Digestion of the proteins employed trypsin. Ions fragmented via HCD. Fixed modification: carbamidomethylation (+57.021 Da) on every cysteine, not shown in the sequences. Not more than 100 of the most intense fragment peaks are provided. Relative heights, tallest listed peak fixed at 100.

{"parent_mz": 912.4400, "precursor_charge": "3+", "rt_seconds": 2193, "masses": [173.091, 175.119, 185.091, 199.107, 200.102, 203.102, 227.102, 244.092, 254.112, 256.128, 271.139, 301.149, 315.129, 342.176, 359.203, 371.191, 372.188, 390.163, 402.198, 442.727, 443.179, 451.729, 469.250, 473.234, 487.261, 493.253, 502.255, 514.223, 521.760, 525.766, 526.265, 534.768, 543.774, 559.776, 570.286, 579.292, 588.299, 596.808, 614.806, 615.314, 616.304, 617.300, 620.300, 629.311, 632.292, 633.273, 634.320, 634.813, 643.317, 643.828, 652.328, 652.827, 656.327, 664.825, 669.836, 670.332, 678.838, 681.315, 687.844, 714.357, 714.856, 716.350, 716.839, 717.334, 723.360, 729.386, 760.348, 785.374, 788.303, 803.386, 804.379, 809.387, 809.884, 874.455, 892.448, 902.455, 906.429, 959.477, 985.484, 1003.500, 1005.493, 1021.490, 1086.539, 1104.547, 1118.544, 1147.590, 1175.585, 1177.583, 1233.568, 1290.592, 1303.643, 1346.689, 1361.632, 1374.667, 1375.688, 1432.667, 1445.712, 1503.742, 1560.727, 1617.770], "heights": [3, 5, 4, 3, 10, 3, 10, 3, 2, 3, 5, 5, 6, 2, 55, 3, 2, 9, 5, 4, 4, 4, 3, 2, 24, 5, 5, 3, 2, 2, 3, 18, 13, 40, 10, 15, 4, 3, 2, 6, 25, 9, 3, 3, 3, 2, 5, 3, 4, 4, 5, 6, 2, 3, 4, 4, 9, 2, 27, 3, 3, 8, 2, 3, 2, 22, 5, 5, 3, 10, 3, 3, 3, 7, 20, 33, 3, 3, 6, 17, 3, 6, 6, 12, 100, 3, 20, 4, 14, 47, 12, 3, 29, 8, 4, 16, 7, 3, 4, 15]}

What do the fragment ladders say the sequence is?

Precursor record: m/z 912.4400 | charge 3+ | neutral mass 2734.298 Da.

y series, C-terminal end first, starting from the mass of water plus a proton (19.018):
y1 175.119: +156.101 = R
y3 359.203: +184.084 = maybe P + S; order not shown
y4 487.261: +128.058 = Q
y5 616.304: +129.043 = E
y6 729.386: +113.082 = L/I
y7 892.448: +163.062 = Y
y8 1021.490: +129.042 = E
y9 1118.544: +97.054 = P
y10 1233.568: +115.024 = D
y11 1290.592: +57.024 = G
y12 1361.632: +71.040 = A
y13 1432.667: +71.035 = A
y14 1560.727: +128.060 = Q
Whole peptide (MH+) minus the last y ion: 1174.58 = residues not identified by this step

b series, N-terminal residue first, counted from a proton (1.007):
b(n) 615.314: +614.307 = residues not identified by this step
b(n) 716.350: +101.036 = T
b(n) 803.386: +87.036 = S
b(n) 902.455: +99.069 = V
b(n) 1003.500: +101.045 = T
b(n) 1104.547: +101.047 = T
b(n) 1175.585: +71.038 = A
b(n) 1303.643: +128.058 = Q
b(n) 1374.667: +71.024 = A
b(n) 1445.712: +71.045 = A
b(n) 1617.770: +172.058 = maybe D + G; order not shown

That gives (614.307 Da)TSVTTAQAAGDPEYLEQ(184.084 Da)R; these steps do not settle the rest. Read L as L or I.

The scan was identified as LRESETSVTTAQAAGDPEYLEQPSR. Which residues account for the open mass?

Gap 614.307 -> LRESE (614.302)
Gap 184.084 -> PS (184.085)
Total: 2734.305 Da calculated, 2734.298 Da from the precursor.

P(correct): 99%
Fragment matches:
173.091  internal TA
175.119  y1
185.091  internal PS
199.107  internal PE-CO
200.102  internal AQ
203.102  internal TT
227.102  internal PE
244.092  internal AGD
271.139  internal AQA
301.149  internal TAQ
315.129  internal AAGD
342.176  y3-NH3
359.203  y3
371.191  internal LEQ
372.188  internal TAQA
390.163  internal PEY
402.198  b7^2
442.727  b8-H2O^2
451.729  b8^2
469.250  y4-H2O
487.261  y4
493.253  b9-H2O^2
502.255  b9^2
543.774  b10-H2O^2
559.776  y9^2
579.292  b11-H2O^2
588.299  b11^2
615.314  b5
616.304  y5
632.292  internal PEYLE
643.317  b12-H2O^2
652.328  b12^2
652.827  b12^2 iso1
678.838  b13-H2O^2
681.315  y12^2
687.844  b13^2
714.357  b14-H2O^2
714.856  b14-NH3^2
716.350  b6
716.839  y13^2
717.334  y13^2 iso1
723.360  b14^2
729.386  y6
760.348  internal PEYLEQ
785.374  b7-H2O
803.386  b7
809.387  b16^2
809.884  b16^2 iso1
874.455  a8
892.448  y7
902.455  b8
906.429  precursor-H2O^3
985.484  b9-H2O
1003.500  b9
1021.490  y8
1086.539  b10-H2O
1104.547  b10
1118.544  y9
1147.590  a11
1175.585  b11
1233.568  y10
1290.592  y11
1303.643  b12
1346.689  a13
1361.632  y12
1374.667  b13
1432.667  y13
1445.712  b14
1560.727  y14
1617.770  b16